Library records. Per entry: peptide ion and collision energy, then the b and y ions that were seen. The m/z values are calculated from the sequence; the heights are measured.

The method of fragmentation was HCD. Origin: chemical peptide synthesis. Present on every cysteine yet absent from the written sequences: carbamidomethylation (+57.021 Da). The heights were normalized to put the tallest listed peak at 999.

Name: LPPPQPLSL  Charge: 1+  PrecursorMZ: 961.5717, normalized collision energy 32
211.14; 210 (b2) / 219.13; 20 (y2) / 308.20; 60 (b3) / 429.27; 180 (y4) / 533.31; 220 (b5) / 630.36; 40 (b6) / 654.38; 100 (y6) / 743.45; 30 (b7)
751.43; 999 (y7) / 830.48; 30 (b8) / 848.49; 420 (y8)

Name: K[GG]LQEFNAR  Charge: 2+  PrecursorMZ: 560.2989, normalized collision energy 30
175.12; 130 (y1) / 356.23; 210 (b2) / 360.20; 110 (y3) / 484.29; 90 (b3) / 507.27; 200 (y4) / 636.31; 350 (y5) / 764.37; 999 (y6) / 877.45; 320 (y7)

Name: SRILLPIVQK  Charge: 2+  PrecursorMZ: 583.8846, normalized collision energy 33
147.11; 210 (y1) / 244.14; 30 (b2) / 275.17; 210 (y2) / 292.20; 20 (b5++) / 340.73; 320 (b6++) / 374.24; 130 (y3) / 397.27; 40 (b7++) / 446.80; 20 (b8++)
470.31; 80 (b4) / 583.39; 490 (b5) / 584.38; 999 (y5) / 680.45; 30 (b6) / 697.46; 30 (y6) / 793.53; 649 (b7) / 810.54; 10 (y7) / 892.60; 589 (b8)
923.63; 20 (y8) / 1020.66; 180 (b9)

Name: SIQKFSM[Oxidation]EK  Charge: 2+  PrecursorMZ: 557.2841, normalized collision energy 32
147.11; 536 (y1) / 201.12; 682 (b2) / 276.16; 97 (y2) / 329.18; 268 (b3) / 393.20; 97 (y6++) / 423.19; 122 (y3) / 457.23; 317 (y7++) / 484.23; 24 (b8++)
510.22; 487 (y4) / 513.77; 158 (y8++) / 604.35; 134 (b5) / 657.29; 999 (y5) / 691.38; 37 (b6) / 785.39; 853 (y6) / 913.44; 621 (y7)

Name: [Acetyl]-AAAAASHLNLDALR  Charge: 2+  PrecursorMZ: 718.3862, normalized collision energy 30
175.12; 270 (y1) / 185.09; 549 (b2) / 256.13; 989 (b3) / 327.17; 999 (b4) / 359.24; 430 (y3) / 398.20; 440 (b5) / 474.27; 130 (y4) / 476.27; 250 (y8++)
519.79; 240 (y9++) / 555.31; 150 (y10++) / 590.83; 380 (y11++) / 622.29; 170 (b7) / 626.34; 310 (y12++) / 661.86; 370 (y13++) / 701.39; 390 (y6) / 814.48; 599 (y7)
951.54; 569 (y8) / 1038.57; 679 (y9) / 1077.53; 220 (b11) / 1109.61; 679 (y10) / 1180.64; 330 (y11)

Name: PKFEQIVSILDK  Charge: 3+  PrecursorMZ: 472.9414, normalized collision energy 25
147.11; 50 (y1) / 226.15; 30 (b2) / 262.14; 110 (y2) / 288.17; 30 (y5++) / 315.67; 60 (b5++) / 337.71; 100 (y6++) / 372.21; 220 (b6++) / 373.22; 20 (b3)
375.22; 200 (y3) / 394.25; 10 (y7++) / 421.74; 60 (b7++) / 465.26; 20 (b8++) / 488.31; 120 (y4) / 502.27; 30 (b4) / 575.34; 999 (y5) / 630.32; 180 (b5)
660.38; 40 (y11++) / 674.41; 549 (y6) / 743.41; 280 (b6) / 787.49; 80 (y7) / 842.48; 30 (b7) / 929.51; 10 (b8)

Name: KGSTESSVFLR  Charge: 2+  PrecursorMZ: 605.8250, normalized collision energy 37
175.12; 290 (y1) / 186.12; 130 (b2) / 273.16; 50 (b3) / 288.20; 40 (y2) / 374.20; 10 (b4) / 435.27; 90 (y3) / 503.25; 20 (b5) / 534.34; 50 (y4)
621.37; 130 (y5) / 677.31; 20 (b7) / 708.40; 460 (y6) / 776.38; 60 (b8) / 837.45; 270 (y7) / 923.45; 30 (b9) / 938.49; 220 (y8) / 1025.53; 360 (y9)
1082.55; 999 (y10)

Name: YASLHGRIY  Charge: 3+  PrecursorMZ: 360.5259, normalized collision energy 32
182.08; 85 (y1) / 235.11; 21 (b2) / 295.17; 42 (y2) / 323.18; 999 (y5++) / 379.72; 106 (y6++) / 423.24; 106 (y7++) / 449.75; 21 (b8++) / 451.27; 42 (y3)
458.75; 128 (y8++) / 508.29; 893 (y4) / 645.35; 723 (y5) / 758.43; 106 (y6) / 845.46; 42 (y7)

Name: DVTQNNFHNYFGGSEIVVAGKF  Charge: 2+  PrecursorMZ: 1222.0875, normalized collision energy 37
166.09; 50 (y1) / 215.10; 649 (b2) / 294.18; 999 (y2) / 316.15; 350 (b3) / 351.20; 979 (y3) / 422.24; 999 (y4) / 444.21; 270 (b4) / 521.31; 579 (y5)
558.25; 170 (b5) / 620.38; 290 (y6) / 672.29; 220 (b6) / 690.80; 80 (b11++) / 719.31; 90 (b12++) / 733.46; 70 (y7) / 791.34; 160 (b14++) / 819.36; 300 (b7)
855.86; 90 (b15++) / 956.42; 539 (b8) / 1070.46; 539 (b9) / 1233.53; 509 (b10) / 1380.60; 180 (b11)

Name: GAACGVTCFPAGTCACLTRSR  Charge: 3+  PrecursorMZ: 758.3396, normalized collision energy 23
129.07; 33 (b2) / 200.10; 49 (b3) / 360.13; 49 (b4) / 417.16; 33 (b5) / 516.22; 98 (b6) / 617.27; 33 (b7) / 675.32; 213 (y12++) / 748.86; 213 (y13++)
828.87; 295 (y14++) / 879.40; 999 (y15++) / 928.93; 164 (y16++) / 957.44; 672 (y17++) / 1037.46; 164 (y18++) / 1072.98; 33 (y19++)

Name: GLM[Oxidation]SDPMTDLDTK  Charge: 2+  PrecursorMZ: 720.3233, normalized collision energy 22
147.11; 95 (y1) / 171.11; 95 (b2) / 248.16; 190 (y2) / 318.15; 262 (b3) / 363.19; 143 (y3) / 405.18; 95 (b4) / 476.27; 95 (y4) / 520.21; 428 (b5)
591.30; 71 (y5) / 635.27; 856 (y11++) / 691.81; 24 (y12++) / 692.35; 238 (y6) / 748.30; 48 (b7) / 849.35; 24 (b8) / 920.44; 999 (y8) / 1035.47; 190 (y9)
1122.50; 500 (y10) / 1192.49; 71 (b11) / 1269.53; 95 (y11)

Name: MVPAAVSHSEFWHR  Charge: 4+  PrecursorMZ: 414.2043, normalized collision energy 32
156.59; 50 (y2++) / 175.12; 609 (y1) / 231.12; 330 (b2) / 249.63; 20 (y3++) / 312.18; 440 (y2) / 323.17; 80 (y4++) / 328.17; 10 (b3) / 333.49; 40 (y7+++)
362.50; 40 (y8+++) / 419.20; 40 (y10+++) / 431.20; 60 (y6++) / 442.88; 20 (y11+++) / 470.24; 20 (b5) / 475.23; 110 (y12+++) / 498.26; 330 (y3) / 499.73; 450 (y7++)
508.26; 20 (y13+++) / 543.25; 529 (y8++) / 592.78; 230 (y9++) / 628.30; 430 (y10++) / 645.33; 480 (y4) / 663.82; 480 (y11++) / 712.35; 40 (y12++) / 774.37; 390 (y5)
861.40; 999 (y6) / 998.46; 170 (y7) / 1085.49; 260 (y8) / 1184.56; 20 (y9)